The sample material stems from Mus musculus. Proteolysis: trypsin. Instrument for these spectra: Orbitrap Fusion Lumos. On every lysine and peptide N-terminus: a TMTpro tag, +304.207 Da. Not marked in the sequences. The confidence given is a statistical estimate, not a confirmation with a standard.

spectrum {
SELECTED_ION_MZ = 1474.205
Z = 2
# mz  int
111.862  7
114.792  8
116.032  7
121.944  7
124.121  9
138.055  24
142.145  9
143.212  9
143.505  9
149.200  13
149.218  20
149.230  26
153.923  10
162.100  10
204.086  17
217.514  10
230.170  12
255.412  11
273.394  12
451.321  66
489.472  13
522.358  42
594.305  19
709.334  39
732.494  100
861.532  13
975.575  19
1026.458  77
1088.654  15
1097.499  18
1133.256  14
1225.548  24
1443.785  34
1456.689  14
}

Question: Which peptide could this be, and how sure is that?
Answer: SSDDTTDAQM[+15.9949]DEQDLNEPLAK
Posterior probability: 0.99
Close rivals: -

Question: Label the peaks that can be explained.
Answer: {"451.321": "y1", "522.358": "y2", "594.305": "b3", "709.334": "b4", "732.494": "y4", "861.532": "y5", "975.575": "y6", "1026.458": "b7", "1088.654": "y7", "1097.499": "b8", "1225.548": "b9", "1443.785": "y10-NH3"}

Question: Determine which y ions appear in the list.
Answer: y1, y2, y4, y5, y6 and y7.